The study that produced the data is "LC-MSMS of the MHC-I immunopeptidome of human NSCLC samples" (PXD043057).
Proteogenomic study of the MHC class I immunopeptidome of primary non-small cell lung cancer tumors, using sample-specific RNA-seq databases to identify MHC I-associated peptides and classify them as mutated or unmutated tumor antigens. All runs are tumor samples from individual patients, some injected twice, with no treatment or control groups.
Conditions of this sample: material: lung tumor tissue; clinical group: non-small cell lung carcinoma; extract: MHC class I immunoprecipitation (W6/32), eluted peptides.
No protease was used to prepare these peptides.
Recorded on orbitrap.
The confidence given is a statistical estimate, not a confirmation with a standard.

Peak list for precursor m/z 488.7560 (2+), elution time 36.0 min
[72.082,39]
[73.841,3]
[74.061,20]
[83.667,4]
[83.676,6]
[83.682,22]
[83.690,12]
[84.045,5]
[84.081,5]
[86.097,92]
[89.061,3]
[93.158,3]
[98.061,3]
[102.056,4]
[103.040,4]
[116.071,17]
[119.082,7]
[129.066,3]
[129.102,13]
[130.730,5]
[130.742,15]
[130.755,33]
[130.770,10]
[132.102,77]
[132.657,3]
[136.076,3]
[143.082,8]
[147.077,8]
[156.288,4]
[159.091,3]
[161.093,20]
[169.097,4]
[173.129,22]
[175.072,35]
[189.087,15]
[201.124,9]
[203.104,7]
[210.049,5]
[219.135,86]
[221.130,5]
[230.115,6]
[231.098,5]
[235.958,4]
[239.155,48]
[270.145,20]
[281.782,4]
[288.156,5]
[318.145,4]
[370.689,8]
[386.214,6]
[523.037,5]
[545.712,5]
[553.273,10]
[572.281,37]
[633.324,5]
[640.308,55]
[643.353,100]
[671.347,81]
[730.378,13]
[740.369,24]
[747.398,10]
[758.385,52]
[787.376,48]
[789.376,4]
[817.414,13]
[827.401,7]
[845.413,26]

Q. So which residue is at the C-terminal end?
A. Leucine or isoleucine, L/I.

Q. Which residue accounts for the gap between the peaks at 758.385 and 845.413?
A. For a gap of 87.028, the match is serine (S), with residue mass 87.032.

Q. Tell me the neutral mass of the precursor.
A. The expression (m/z − 1.00728) × 2 evaluates to 975.497 Da.

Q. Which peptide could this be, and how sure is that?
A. TQREGVSSL (confidence 99%)

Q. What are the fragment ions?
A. {"immonium V": 72.082, "a1": 74.061, "immonium E-H2O": 84.045, "immonium L/I": 86.097, "immonium E": 102.056, "y1": 132.102, "int. SS-CO": 147.077, "int. SS": 175.072, "y2-H2O": 201.124, "y2": 219.135, "b2": 230.115, "y3-H2O": 288.156, "b7-H2O(2+)": 370.689, "b3": 386.214, "b5": 572.281, "a6": 643.353, "b6": 671.347, "y7-NH3": 730.378, "b7-H2O": 740.369, "y7": 747.398, "b7": 758.385, "a8": 817.414, "b8-H2O": 827.401, "b8": 845.413}

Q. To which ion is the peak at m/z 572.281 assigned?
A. Ion b5 is the peak at m/z 572.281: the first 5 residues (TQREG), charge 1+.

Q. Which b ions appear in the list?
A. b2, b3, b5, b6, b7 and b8.

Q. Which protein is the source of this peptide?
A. Interferon regulatory factor 7 (IRF7, Q92985), residues 465 to 473.